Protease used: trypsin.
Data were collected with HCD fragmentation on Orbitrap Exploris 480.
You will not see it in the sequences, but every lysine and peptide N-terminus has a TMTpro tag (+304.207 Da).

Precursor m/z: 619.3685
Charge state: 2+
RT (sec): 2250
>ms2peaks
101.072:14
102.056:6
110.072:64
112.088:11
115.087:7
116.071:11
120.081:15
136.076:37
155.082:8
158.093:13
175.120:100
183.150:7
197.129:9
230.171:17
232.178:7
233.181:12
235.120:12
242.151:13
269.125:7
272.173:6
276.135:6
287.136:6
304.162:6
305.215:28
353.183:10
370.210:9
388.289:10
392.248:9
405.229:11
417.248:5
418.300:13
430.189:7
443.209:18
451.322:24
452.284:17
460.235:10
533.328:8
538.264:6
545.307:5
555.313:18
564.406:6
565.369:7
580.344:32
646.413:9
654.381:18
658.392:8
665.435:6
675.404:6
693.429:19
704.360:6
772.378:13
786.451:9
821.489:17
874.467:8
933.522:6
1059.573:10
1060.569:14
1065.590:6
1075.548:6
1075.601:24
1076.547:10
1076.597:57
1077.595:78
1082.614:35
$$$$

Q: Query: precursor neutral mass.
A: A neutral mass of 1236.722 Da follows from (m/z − 1.00728) × 2.

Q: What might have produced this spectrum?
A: FQLQIER [99%]

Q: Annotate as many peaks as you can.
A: y(1) 175.12, b(2) 580.34, intact tag 305.22, b(3) 693.43, b(1) 452.28, b(4) 821.49, imm F 120.08, imm Q 101.07, y(1)-NH3 158.09, imm R-NH3 112.09, y(6) 786.45, internal-QLQ 370.21, y(5) 658.39, y(2)-NH3 287.14, imm E 102.06, a(3) 665.44, y(2) 304.16, y(4) 545.31, y(3) 417.25

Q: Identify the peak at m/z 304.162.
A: The signal at m/z 304.162 is annotated y(2): the last 2 residues (ER), charge 1+.